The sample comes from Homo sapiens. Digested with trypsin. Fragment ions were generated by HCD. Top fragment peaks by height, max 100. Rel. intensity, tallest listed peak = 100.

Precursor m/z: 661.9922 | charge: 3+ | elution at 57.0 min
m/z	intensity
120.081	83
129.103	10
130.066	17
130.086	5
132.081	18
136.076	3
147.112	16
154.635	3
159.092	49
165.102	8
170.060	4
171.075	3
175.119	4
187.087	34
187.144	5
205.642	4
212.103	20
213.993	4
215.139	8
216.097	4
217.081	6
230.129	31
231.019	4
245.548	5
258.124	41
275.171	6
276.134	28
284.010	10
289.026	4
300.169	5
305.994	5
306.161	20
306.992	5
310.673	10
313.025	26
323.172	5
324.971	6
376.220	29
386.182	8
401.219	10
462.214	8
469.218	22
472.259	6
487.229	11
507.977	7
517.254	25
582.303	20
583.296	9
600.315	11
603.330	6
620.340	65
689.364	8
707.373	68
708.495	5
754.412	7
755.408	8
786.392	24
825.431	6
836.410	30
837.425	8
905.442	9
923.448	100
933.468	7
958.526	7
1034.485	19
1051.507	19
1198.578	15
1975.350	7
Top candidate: AWQTLWFQSESPFTQK
Conf.: firm, 99%
Modified residues: none
Theoretical neutral mass: 1982.9527 Da
Error: +1.1 ppm
Cleavages seen: 13 of 15
Organism: Homo sapiens
Stretches of unproven order: A1-W2, P12-F13
Ions assigned:
120.08  Imm-F
129.10  y1-H2O
130.09  y1-NH3
147.11  y1
159.09  Imm-W
187.14  int TL-CO
215.14  int TL
216.10  int QS
217.08  int SE
230.13  a2
258.12  b2
275.17  y2
276.13  int FQ
300.17  int LW
310.67  y5(2+)
376.22  y3
386.18  b3
401.22  int TLW
462.21  int WFQ
469.22  b4-H2O
487.23  b4
517.25  y9-H2O(2+)
582.30  b5-H2O
600.32  b5
620.34  y5
689.36  y6-H2O
707.37  y6
786.39  b6
836.41  y7
905.44  y8-H2O
923.45  y8
933.47  b7
1034.49  y9-NH3
1051.51  y9
1198.58  y10